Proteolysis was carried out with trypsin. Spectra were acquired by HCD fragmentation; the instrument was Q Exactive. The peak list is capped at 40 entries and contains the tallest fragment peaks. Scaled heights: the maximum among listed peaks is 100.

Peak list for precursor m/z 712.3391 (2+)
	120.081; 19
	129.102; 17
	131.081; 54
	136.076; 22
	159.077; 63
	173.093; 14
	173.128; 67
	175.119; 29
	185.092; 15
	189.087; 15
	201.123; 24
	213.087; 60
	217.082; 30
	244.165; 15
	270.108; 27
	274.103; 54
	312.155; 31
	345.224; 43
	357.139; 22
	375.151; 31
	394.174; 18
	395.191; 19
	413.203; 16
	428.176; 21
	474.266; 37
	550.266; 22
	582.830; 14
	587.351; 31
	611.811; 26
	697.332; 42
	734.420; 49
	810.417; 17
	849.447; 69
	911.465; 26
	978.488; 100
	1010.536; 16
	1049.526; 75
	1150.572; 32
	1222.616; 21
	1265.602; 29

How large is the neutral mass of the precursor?
1422.664 Da, the result of (m/z minus 1.00728) times 2.

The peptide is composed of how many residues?
Peptide length = 13 residues.

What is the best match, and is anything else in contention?
#1 SADTAEDFIEGLR - 99%

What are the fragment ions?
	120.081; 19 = F immonium
	129.102; 17 = unknown
	131.081; 54 = a2
	136.076; 22 = unknown
	159.077; 63 = b2
	173.093; 14 = int TA
	173.128; 67 = unknown
	175.119; 29 = y1
	185.092; 15 = unknown
	189.087; 15 = int DT-CO
	201.123; 24 = unknown
	213.087; 60 = unknown
	217.082; 30 = int DT
	244.165; 15 = unknown
	270.108; 27 = unknown
	274.103; 54 = b3
	312.155; 31 = unknown
	345.224; 43 = y3
	357.139; 22 = b4-H2O
	375.151; 31 = b4
	394.174; 18 = unknown
	395.191; 19 = unknown
	413.203; 16 = unknown
	428.176; 21 = b5-H2O
	474.266; 37 = y4
	550.266; 22 = unknown
	582.830; 14 = unknown
	587.351; 31 = y5
	611.811; 26 = unknown
	697.332; 42 = unknown
	734.420; 49 = y6
	810.417; 17 = unknown
	849.447; 69 = y7
	911.465; 26 = unknown
	978.488; 100 = y8
	1010.536; 16 = unknown
	1049.526; 75 = y9
	1150.572; 32 = y10
	1222.616; 21 = unknown
	1265.602; 29 = y11

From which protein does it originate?
EF-hand domain-containing protein (PSYICH_LOCUS14015, A0A9P0DCN2), residues 78 to 90.

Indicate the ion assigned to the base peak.
The m/z 978.488 peak is y8, meaning the last 8 residues (EDFIEGLR), charge 1+.